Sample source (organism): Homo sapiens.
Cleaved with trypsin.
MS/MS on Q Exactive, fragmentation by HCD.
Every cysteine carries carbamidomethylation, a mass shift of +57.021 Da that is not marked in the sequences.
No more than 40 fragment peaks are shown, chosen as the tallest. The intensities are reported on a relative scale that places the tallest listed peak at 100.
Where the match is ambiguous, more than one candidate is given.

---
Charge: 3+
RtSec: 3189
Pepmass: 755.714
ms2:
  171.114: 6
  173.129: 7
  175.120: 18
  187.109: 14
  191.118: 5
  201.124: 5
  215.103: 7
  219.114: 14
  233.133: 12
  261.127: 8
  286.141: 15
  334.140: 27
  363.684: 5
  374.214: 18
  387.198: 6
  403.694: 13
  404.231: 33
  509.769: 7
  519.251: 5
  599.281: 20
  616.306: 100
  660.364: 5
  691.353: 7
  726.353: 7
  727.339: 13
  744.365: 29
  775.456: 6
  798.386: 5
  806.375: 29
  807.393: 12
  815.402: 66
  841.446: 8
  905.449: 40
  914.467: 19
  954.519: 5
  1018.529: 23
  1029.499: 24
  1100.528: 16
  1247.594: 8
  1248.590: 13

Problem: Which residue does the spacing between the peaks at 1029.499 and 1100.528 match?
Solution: Taking the difference yields 71.029, in agreement with alanine (A), residue mass 71.037.

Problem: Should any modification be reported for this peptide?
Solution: Yes. The peptide carries the following: oxidation on M1 and oxidation on M5.

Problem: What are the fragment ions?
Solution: y5 at 616.306 | y7 at 815.402 | b8 at 905.449 | y3 at 404.231 | y6 at 744.365 | b7 at 806.375 | internal FAD at 334.140 | y9 at 1029.499 | b9 at 1018.529 | y5-NH3 at 599.281 | y8 at 914.467 | b3 at 374.214 | y1 at 175.120 | y10 at 1100.528 | internal ADV at 286.141 | internal VD-CO at 187.109 | internal FA at 219.114 | y6-NH3 at 727.339 | a2 at 233.133 | y11 at 1247.594 | b2 at 261.127 | b8-CH4SO at 841.446 | internal VD at 215.103 | b6 at 691.353 | y6-H2O at 726.353 | internal VA at 171.114 | y3-NH3 at 387.198 | y7-NH3 at 798.386 | y4 at 519.251 | internal FA-CO at 191.118 | y6-H2O++ at 363.684

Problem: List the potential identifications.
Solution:
  M(+15.99)LIAM(+15.99)VDVIFADVAQPDQTR (confidence 0.99)

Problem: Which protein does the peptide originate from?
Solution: rRNA 2'-O-methyltransferase fibrillarin (FBL, P22087), residues 225 to 244.